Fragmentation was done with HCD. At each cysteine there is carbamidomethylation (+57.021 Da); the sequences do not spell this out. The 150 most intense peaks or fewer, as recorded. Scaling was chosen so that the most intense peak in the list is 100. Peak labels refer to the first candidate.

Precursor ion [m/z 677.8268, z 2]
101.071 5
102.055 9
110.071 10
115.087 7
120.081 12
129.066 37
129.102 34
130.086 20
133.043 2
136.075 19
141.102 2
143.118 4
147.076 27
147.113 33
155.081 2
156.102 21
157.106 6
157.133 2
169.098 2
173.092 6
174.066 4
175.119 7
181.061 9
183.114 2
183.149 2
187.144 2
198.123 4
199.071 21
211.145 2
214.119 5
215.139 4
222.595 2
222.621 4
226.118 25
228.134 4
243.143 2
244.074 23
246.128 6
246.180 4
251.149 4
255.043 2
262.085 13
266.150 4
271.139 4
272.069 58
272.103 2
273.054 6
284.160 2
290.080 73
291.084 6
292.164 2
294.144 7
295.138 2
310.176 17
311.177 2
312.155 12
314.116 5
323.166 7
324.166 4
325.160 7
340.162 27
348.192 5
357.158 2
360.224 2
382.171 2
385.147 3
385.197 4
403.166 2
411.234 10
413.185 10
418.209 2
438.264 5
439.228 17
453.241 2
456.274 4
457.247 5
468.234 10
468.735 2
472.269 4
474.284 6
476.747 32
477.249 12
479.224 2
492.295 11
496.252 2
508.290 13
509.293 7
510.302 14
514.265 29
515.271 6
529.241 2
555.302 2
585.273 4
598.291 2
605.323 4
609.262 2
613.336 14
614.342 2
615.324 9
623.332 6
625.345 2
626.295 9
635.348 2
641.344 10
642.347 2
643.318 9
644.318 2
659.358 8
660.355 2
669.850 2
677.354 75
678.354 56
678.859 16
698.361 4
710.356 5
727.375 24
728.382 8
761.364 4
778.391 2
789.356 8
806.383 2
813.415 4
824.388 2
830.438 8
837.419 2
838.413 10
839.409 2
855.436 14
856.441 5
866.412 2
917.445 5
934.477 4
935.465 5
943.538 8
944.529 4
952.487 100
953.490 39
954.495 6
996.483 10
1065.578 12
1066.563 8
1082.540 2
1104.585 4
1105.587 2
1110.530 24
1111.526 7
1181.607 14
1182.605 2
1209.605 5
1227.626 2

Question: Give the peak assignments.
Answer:
* 147.113 = y1 +K
* 310.176 = y2 +Y
* 457.247 = y3 +F
* 514.265 = y4 +G
* 613.336 = y5 +V
* 727.375 = y6 +N
* 855.436 = y7 +Q
* 952.487 = y8 +P
* 476.747 = y8++
* 1065.578 = y9 +L
* 290.080 = b2 +EC
* 403.166 = b3 +L
* 129.102 = y1-H2O
* 130.086 = y1-NH3
* 292.164 = y2-H2O
* 496.252 = y4-H2O
* 710.356 = y6-NH3
* 838.413 = y7-NH3
* 935.465 = y8-NH3
* 468.234 = y8-NH3++
* 272.069 = b2-H2O
* 102.055 = a1
* 262.085 = a2
* 183.149 = int. LP-CO
* 198.123 = int. PQ-CO
* 211.145 = int. LP
* 214.119 = int. NV
* 226.118 = int. PQ
* 271.139 = int. NVG
* 340.162 = int. PQN
* 418.209 = int. NVGF
* 439.228 = int. PQNV
* 643.318 = int. PQNVGF
* 101.071 = immonium Q
* 120.081 = immonium F
* 133.043 = immonium C(cam)
* 136.075 = immonium Y
* 291.084 = b2 M+1
* 311.177 = y2 M+1
* 468.735 = y8-NH3++ M+1
* 477.249 = y8++ M+1
* 515.271 = y4 M+1
* 614.342 = y5 M+1
* 644.318 = int. PQNVGF M+1
* 728.382 = y6 M+1
* 839.409 = y7-NH3 M+1
* 856.441 = y7 M+1
* 953.490 = y8 M+1
* 954.495 = y8 M+2

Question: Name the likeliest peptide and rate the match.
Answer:
* ECLPQNVGFYK (confidence 0.99)

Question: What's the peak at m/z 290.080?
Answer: At m/z 290.080: b2, corresponding to the first 2 residues (EC), charge 1+.

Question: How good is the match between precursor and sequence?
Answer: The expected m/z is 677.8266, making the error +0.2 ppm.

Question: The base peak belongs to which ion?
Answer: m/z 952.487 is identified as y8, representing the last 8 residues (PQNVGFYK), charge 1+.

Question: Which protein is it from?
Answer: Glucosamine 6-phosphate N-acetyltransferase (GNPNAT1, Q96EK6), residues 156 to 166.